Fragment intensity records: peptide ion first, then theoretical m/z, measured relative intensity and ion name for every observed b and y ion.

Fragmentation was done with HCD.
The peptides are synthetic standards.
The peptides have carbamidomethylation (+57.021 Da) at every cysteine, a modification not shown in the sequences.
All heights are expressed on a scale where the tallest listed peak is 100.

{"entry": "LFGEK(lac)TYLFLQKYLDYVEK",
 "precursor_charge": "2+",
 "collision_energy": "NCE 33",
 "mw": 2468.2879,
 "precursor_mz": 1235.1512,
 "peak_mz": [1284.688, 1412.746, 447.224, 1024.535, 1540.841, 261.160, 748.388, 147.113, 1171.603, 861.461, 276.155],
 "relInt": [100, 23, 17, 13, 11, 7, 7, 6, 3, 3, 3],
 "ann": ["b10", "b11", "b4", "b8", "b12", "b2", "b6", "y1", "b9", "y13++", "y2"]}

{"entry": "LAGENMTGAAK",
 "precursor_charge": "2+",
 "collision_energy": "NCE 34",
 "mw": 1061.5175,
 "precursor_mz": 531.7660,
 "peak_mz": [878.404, 949.441, 185.128, 447.256, 692.340, 346.208, 147.113, 578.297, 242.150, 218.150, 289.187, 821.382],
 "relInt": [100, 54, 29, 28, 28, 21, 21, 17, 14, 8, 8, 6],
 "ann": ["y9", "y10", "b2", "y5", "y7", "y4", "y1", "y6", "b3", "y2", "y3", "y8"]}

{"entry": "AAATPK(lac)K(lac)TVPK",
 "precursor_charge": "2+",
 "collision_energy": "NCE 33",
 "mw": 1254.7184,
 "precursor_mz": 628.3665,
 "peak_mz": [941.567, 471.287, 244.166, 143.081, 214.119, 1042.614, 315.166, 521.811, 644.398, 844.514, 1113.651, 147.113, 444.282, 343.234, 422.761, 555.314, 1012.567, 412.219],
 "relInt": [100, 72, 46, 36, 31, 18, 17, 16, 11, 9, 8, 8, 5, 5, 1, 1, 1, 1],
 "ann": ["y7", "y7++", "y2", "b2", "b3", "y8", "b4", "y8++", "y5", "y6", "y9", "y1", "y4", "y3", "y6++", "b10++", "b9", "b5"]}

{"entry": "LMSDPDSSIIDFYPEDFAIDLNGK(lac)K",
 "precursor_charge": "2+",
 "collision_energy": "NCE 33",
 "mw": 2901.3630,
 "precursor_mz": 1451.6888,
 "peak_mz": [1418.716, 746.404, 631.377, 518.293, 1077.594, 833.335, 1581.780, 447.191, 404.250, 930.525, 347.229, 147.113],
 "relInt": [100, 58, 48, 33, 21, 21, 17, 17, 16, 16, 16, 12],
 "ann": ["y12", "y6", "y5", "y4", "y9", "b8", "y13", "b4", "y3", "y8", "y2", "y1"]}